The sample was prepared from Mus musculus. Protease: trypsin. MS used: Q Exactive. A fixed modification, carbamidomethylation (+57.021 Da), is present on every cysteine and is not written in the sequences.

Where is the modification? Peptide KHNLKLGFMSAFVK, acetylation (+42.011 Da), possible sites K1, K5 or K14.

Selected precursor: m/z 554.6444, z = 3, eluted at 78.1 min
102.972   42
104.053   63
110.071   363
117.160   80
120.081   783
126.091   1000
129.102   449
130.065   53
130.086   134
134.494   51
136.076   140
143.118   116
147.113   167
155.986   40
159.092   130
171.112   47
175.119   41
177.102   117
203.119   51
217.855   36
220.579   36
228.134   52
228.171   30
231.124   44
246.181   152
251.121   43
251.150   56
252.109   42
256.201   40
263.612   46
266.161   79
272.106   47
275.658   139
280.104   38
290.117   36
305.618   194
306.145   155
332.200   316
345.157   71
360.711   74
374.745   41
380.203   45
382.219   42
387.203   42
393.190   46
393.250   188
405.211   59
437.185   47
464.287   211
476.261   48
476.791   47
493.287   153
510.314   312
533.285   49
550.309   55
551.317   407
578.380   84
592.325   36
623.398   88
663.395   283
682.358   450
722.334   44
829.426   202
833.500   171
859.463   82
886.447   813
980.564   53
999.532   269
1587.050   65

The observation of b2 at 266.161, b3 at 380.203 and b4 at 493.287 is consistent with K5 and inconsistent with K1. Modification at K5 explains y5 at 551.317, y6 at 682.358 and y8 at 886.447; modification at K14 does not. site: K5 | peptide: KHNLK[+42.0106]LGFMSAFVK.

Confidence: 99%
Peak labels: {"imm. M": 104.053, "imm. H": 110.071, "imm. F": 120.081, "imm. K(ac)-NH3": 126.091, "y1-H2O": 129.102, "y1-NH3": 130.086, "imm. K(ac)": 143.118, "y1": 147.113, "internal LG": 171.112, "internal NL": 228.134, "y2-H2O": 228.171, "y2": 246.181, "internal HN": 252.109, "b2": 266.161, "internal MSA-H2O": 272.106, "internal MSA": 290.117, "internal SAF": 306.145, "b5 2+": 332.200, "b3": 380.203, "y3": 393.250, "internal SAFV": 405.211, "internal FMSA": 437.185, "y4": 464.287, "b4-NH3": 476.261, "b4": 493.287, "y5": 551.317, "b5": 663.395, "y6": 682.358, "y7": 829.426, "b7": 833.500, "y8": 886.447, "b8": 980.564, "y9": 999.532}